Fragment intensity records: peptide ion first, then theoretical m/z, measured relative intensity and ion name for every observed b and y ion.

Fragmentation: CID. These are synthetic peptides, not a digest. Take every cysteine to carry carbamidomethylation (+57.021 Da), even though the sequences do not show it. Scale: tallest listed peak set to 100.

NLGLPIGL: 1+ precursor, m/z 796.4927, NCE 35
285.156	4	b3
302.207	1	y3
398.240	6	b4
399.260	100	y4
495.293	3	b5
512.344	4	y5
569.366	5	y6
608.377	17	b6
665.398	8	b7
682.450	3	y7

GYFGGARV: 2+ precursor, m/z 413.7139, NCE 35
221.092	36	b2
274.187	3	y2
303.672	63	y6(2+)
345.224	4	y3
355.174	9	b7(2+)
368.160	41	b3
385.203	4	y7(2+)
402.246	25	y4
425.182	13	b4
459.267	87	y5
482.203	3	b5
553.241	3	b6
606.336	100	y6
709.342	10	b7

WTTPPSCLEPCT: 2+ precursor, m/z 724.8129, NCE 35
280.096	15	y2
377.149	78	y3
506.192	18	y4
583.287	2	b5
619.276	8	y5
670.320	9	b6
830.350	5	b7
943.434	52	b8
1072.477	100	b9

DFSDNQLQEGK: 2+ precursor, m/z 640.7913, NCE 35
204.134	18	y2
263.103	32	b2
333.177	48	y3
350.135	9	b3
408.714	7	y7(2+)
461.235	47	y4
465.162	16	b4
466.228	7	y8(2+)
509.744	93	y9(2+)
574.320	47	y5
579.205	28	b5
583.278	18	y10(2+)
702.378	25	y6
707.263	17	b6
816.421	71	y7
820.347	42	b7
931.448	44	y8
948.406	38	b8
1018.480	100	y9
1077.448	21	b9
1134.470	9	b10
1165.548	1	y10